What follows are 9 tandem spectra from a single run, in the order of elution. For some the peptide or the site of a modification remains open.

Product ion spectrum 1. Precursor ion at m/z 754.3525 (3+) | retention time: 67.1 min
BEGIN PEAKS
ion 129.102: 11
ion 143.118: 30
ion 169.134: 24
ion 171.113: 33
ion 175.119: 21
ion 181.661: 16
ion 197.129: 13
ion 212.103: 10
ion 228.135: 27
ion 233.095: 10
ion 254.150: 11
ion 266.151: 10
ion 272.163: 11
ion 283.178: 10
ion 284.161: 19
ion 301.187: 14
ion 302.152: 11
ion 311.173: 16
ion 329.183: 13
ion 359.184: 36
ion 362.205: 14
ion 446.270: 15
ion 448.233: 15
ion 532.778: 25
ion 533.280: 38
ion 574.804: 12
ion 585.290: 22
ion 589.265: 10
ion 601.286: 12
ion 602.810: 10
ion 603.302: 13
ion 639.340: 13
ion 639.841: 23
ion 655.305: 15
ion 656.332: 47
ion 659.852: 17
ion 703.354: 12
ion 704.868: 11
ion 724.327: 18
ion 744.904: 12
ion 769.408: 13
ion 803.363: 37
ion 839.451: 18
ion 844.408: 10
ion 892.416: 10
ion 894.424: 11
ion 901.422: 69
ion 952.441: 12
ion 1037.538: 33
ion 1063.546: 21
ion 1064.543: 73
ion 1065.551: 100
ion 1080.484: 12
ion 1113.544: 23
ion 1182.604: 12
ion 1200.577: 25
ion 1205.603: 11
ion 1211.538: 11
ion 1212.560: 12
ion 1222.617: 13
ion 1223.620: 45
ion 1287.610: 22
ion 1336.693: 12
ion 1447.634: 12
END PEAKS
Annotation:
175.119,y(1)
228.135,b(3)
266.151,int. PVS-H2O
284.161,int. PVS
359.184,y(2)-H2O
448.233,y(3)
585.290,y(4)
724.327,y(13)++
769.408,y(6)
803.363,y(15)++
892.416,y(17)-H2O++
901.422,y(17)++
1113.544,y(10)
1200.577,y(11)
1287.610,y(12)
1447.634,y(13)
Sequence: AGVMTPVSAC(cam)SSGSEAIAHAW(ox)R
Confidence: 0.70

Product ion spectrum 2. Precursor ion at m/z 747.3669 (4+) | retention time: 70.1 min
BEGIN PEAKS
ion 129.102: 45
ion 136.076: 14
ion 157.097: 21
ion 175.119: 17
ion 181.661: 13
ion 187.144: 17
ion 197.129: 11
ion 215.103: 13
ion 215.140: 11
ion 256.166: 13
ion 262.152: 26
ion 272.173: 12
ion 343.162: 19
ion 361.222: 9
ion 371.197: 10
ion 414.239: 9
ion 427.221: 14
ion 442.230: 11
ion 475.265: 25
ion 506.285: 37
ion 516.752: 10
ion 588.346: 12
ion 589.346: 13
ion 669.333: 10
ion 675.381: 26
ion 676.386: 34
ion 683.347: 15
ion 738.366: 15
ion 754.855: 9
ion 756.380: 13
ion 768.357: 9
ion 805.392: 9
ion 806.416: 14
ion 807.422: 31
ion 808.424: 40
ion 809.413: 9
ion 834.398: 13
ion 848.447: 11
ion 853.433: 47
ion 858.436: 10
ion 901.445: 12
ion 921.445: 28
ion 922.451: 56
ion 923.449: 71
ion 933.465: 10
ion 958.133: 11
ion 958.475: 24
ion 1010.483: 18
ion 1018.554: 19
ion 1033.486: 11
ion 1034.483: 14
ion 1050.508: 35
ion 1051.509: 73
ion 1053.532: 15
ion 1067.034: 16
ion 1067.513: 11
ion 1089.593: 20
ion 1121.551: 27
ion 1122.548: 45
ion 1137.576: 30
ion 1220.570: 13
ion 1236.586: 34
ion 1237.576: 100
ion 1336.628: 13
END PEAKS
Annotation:
136.076,imm Y
175.119,y(1)
187.144,a(2)
197.129,b(2)-H2O
215.140,b(2)
272.173,y(2)
427.221,y(7)++
442.230,int. AEQL
506.285,y(4)
738.366,y(6)-H2O
754.855,b(13)-NH3++
756.380,y(6)
853.433,y(7)
958.133,y(26)+++
958.475,y(26)+++ 13C
1010.483,b(19)++
1067.034,b(20)++
1137.576,y(11)
Sequence: LTAEQLDGFRQEHSHVGGGLPSYPHPR with an M+1 precursor
Confidence: 0.45
Other contenders: LTAEQ(deam)LDGFRQEHSHVGGGLPSYPHPR, probability 0.20; LTAEQLDGFRQ(deam)EHSHVGGGLPSYPHPR, probability 0.20

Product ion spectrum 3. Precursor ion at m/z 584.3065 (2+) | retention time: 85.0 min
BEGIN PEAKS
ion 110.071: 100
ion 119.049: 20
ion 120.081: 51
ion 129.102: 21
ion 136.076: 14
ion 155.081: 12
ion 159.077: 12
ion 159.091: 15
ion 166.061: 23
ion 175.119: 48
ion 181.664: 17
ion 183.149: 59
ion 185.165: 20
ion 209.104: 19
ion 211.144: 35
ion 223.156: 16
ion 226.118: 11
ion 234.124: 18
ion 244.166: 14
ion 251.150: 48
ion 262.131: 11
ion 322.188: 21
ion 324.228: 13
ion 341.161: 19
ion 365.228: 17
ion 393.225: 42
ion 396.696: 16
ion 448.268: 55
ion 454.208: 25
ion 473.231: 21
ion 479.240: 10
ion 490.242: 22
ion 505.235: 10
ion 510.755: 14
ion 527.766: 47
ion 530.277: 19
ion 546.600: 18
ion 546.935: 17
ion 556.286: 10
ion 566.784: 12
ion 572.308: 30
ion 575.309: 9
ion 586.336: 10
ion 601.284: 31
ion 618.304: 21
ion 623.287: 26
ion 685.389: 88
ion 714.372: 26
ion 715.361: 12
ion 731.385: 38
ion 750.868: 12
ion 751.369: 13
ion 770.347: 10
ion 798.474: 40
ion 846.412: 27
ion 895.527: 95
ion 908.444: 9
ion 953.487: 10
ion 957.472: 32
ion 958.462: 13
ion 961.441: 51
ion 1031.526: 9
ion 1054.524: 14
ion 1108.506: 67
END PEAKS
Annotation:
110.071,imm H
159.091,imm W
175.119,y(1)
183.149,a(2)
211.144,b(2)
322.188,int. IAH
341.161,int. PGW
479.240,y(7)++
527.766,y(8)++
575.309,precursor-H2O++
601.284,y(4)
714.372,y(5)
957.472,y(7)
1054.524,y(8)
Sequence: LPGWIAHW(diox)R
Confidence: 0.85

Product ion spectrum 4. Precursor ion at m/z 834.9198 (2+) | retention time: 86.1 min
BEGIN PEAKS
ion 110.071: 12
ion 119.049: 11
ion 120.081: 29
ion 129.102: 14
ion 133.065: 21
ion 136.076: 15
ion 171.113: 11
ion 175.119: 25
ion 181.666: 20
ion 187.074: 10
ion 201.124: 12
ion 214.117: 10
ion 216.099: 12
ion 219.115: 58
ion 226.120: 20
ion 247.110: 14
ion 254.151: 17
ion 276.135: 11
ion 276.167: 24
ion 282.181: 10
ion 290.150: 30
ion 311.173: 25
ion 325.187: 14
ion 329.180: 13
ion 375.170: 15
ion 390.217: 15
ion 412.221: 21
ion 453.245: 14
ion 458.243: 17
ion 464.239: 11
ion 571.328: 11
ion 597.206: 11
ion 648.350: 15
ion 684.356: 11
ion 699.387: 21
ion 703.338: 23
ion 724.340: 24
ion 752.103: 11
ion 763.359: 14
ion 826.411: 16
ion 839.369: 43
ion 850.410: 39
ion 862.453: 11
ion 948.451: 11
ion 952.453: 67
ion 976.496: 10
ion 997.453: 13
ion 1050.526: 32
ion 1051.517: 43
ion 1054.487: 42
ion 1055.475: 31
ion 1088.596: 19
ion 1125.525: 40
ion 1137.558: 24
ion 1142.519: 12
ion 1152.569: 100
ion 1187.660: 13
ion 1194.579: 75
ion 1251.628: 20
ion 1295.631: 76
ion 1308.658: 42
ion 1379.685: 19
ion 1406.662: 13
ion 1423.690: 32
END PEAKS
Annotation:
120.081,imm F
175.119,y(1)
214.117,int. AAA
219.115,b(2)
290.150,b(3)
329.180,int. AGVT
699.387,b(8)-H2O
724.340,y(6)
826.411,precursor-NH3++
839.369,y(7)
952.453,y(8)
1051.517,y(9)
1152.569,y(10)
1251.628,y(11)
1308.658,y(12)
1379.685,y(13)
Sequence: FAAAGVTVIDNSSAW(kyn)R
Confidence: 0.85

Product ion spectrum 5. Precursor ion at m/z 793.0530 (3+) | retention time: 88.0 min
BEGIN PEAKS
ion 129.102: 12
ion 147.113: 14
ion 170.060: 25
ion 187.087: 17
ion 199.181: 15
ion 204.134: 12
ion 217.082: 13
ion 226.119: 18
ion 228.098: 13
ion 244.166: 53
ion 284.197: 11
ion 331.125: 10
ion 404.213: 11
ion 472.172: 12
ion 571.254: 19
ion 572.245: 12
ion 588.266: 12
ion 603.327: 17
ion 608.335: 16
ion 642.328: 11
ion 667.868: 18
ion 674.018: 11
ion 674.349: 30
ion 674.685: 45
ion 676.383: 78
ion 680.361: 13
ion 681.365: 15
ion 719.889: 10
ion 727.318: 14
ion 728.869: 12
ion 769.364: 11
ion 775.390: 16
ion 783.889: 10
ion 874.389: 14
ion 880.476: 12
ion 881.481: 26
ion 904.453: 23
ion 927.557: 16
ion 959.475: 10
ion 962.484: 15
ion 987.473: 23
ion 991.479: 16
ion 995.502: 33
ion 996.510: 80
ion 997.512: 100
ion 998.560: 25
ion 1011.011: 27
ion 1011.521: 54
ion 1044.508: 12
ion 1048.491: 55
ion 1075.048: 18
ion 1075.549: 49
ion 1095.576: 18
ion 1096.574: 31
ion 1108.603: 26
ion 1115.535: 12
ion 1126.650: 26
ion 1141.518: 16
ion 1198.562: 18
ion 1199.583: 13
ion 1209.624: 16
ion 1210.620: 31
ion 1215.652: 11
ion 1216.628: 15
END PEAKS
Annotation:
129.102,y(1)-H2O
147.113,y(1)
204.134,y(2)
404.213,y(4)
727.318,b(6)
775.390,y(8)
874.389,b(7)
904.453,y(9)
959.475,a(8)
987.473,b(8)
991.479,y(10)
1044.508,b(9)
1048.491,y(11)
1115.535,b(10)
1198.562,b(11)-H2O
Sequence: DW(kyn)QHGVFIGATLGSEQTAAAEGK
Confidence: 0.80

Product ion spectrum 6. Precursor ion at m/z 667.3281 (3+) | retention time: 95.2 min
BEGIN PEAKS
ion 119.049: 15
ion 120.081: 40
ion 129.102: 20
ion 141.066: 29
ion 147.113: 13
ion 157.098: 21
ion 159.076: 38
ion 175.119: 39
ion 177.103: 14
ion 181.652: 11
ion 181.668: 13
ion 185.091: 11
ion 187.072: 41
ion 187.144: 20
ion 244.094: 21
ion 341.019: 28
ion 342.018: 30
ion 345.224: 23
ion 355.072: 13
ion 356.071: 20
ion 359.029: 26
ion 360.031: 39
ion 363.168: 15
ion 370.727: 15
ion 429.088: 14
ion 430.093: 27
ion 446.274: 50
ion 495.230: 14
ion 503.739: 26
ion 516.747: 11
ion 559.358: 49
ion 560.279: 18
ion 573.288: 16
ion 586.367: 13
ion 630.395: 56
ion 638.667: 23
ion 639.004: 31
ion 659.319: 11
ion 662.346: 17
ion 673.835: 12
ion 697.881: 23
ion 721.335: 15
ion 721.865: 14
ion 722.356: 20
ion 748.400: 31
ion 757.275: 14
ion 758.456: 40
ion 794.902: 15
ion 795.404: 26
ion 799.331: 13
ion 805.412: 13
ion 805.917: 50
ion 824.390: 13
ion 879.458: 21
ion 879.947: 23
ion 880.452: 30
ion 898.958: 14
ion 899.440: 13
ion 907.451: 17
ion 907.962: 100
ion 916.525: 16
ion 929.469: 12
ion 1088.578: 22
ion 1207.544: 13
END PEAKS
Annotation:
120.081,imm F
159.076,a(2)
175.119,y(1)
187.072,b(2)
244.094,b(3)
345.224,y(3)
370.727,y(7)-H2O++
446.274,y(4)
559.358,y(5)
630.395,y(6)
758.456,y(7)
799.331,b(8)
805.412,y(16)++
898.958,y(18)-NH3++
907.451,y(18)++
916.525,y(9)
1088.578,y(11)
Sequence: GEGFDTAVIGDGTQALTAVR plus a sodium ion in place of a proton (+21.982 Da), site not determined
Confidence: 0.90

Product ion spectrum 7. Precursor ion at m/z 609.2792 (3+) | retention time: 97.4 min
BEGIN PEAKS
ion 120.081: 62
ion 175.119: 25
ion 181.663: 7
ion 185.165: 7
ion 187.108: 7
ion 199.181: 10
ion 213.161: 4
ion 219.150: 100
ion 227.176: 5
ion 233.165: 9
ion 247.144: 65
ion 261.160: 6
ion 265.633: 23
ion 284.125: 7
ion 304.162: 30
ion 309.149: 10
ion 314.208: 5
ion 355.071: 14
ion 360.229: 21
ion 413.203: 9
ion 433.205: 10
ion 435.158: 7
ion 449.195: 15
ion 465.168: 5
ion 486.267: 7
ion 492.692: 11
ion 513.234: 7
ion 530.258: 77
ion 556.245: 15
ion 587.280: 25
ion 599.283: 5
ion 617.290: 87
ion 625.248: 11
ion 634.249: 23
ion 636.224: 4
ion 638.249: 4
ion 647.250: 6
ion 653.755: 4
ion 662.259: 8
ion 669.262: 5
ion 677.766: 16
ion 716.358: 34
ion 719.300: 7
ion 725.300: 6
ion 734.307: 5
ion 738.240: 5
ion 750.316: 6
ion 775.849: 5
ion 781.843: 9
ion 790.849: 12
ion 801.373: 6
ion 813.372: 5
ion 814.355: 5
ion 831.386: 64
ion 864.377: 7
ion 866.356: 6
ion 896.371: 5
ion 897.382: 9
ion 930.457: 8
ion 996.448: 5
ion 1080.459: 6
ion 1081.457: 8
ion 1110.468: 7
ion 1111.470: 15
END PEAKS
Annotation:
120.081,imm F
175.119,y(1)
187.108,int. VS
199.181,int. LL-CO
219.150,a(2)
227.176,int. LL
233.165,int. FL-CO
247.144,b(2)
261.160,int. FL
265.633,y(4)++
304.162,y(2)
309.149,y(5)++
314.208,int. LLS
360.229,b(3)
413.203,int. VSPE
433.205,y(3)
513.234,y(4)-NH3
530.258,y(4)
599.283,y(5)-H2O
617.290,y(5)
716.358,y(6)
813.372,y(7)-H2O
814.355,y(7)-NH3
831.386,y(7)
896.371,b(8)
930.457,y(8)
1110.468,b(10)
Sequence: VFLLSPADVDVSPEER with an iron(III) ion in place of three protons (+52.911 Da) (unlocalised)
Confidence: 0.90

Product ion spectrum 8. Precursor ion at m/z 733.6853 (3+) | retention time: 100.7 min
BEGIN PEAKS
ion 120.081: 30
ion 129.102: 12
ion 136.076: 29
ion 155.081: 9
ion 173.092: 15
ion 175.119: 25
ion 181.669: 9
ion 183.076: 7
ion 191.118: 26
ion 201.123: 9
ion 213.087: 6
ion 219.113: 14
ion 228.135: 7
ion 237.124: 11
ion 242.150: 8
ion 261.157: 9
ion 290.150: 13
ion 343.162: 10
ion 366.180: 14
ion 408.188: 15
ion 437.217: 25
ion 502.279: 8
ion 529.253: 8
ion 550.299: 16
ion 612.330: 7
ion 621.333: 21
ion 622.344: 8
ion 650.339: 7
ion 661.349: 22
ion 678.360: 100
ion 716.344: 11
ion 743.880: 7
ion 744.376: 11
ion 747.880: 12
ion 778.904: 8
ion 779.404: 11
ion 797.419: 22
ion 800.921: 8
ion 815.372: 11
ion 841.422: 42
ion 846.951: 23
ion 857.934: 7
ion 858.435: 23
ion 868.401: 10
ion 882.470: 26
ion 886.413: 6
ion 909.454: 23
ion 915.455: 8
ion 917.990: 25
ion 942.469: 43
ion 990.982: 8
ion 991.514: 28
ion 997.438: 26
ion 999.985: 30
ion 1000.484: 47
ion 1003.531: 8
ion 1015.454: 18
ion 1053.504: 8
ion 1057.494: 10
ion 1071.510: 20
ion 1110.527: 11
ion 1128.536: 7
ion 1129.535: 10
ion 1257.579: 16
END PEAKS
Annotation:
120.081,imm F
136.076,imm Y
173.092,a(2)
175.119,y(1)
183.076,b(2)-H2O
213.087,int. PD
219.113,y(3)++
242.150,int. GAL
290.150,y(2)
437.217,y(3)
550.299,y(4)
621.333,y(5)
678.360,y(6)
815.372,int. PDRVW(diox)E
841.422,y(7)
868.401,b(7)-H2O
886.413,b(7)
942.469,y(8)
990.982,y(16)-H2O++
997.438,b(8)-H2O
999.985,y(16)++
1000.484,y(16)++ 13C
1015.454,b(8)
1053.504,y(9)-H2O
1071.510,y(9)
1110.527,b(9)-H2O
1128.536,b(9)
1257.579,b(10)
Sequence: EAPDRVW(diox)ELETYGALFDR
Confidence: 0.85

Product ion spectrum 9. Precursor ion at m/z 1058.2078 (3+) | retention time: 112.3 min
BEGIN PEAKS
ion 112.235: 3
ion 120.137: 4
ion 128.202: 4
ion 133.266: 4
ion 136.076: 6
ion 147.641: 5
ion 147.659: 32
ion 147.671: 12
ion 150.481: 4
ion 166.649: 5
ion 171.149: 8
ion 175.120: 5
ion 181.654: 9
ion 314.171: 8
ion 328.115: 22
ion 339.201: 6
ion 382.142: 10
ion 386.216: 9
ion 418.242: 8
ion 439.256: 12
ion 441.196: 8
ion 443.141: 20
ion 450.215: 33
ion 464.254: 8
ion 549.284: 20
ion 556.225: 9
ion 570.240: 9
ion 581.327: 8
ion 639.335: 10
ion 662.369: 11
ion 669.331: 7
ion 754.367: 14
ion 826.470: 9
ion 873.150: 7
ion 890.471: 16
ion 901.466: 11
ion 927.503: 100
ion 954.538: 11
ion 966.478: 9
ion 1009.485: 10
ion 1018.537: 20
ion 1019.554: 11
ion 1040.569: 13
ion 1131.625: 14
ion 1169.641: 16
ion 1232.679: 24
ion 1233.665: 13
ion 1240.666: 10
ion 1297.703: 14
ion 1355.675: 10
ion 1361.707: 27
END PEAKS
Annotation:
136.076,imm Y
175.120,y(1)
314.171,int. AEI
339.201,int. PGAI
382.142,b(3)
418.242,y(4)
439.256,int. PLLD
464.254,y(10)++
639.335,int. PLLDAE
927.503,y(10)
1009.485,b(10)
1040.569,y(11)
1169.641,y(12)
1240.666,y(13)
1355.675,y(14)
Sequence: SMYFPGAIAAVQGEAPLLDAEIPAANGVATAR with an M+1 precursor
Confidence: 0.75
Other contenders: SMYFPGAIAAVQ(deam)GEAPLLDAEIPAANGVATAR, probability 0.15

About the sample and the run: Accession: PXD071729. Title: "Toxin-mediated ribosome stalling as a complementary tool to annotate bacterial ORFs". The biological material was derived from Mycobacterium tuberculosis H37Rv. The peptides result from digestion with trypsin. Data acquired on Orbitrap Eclipse.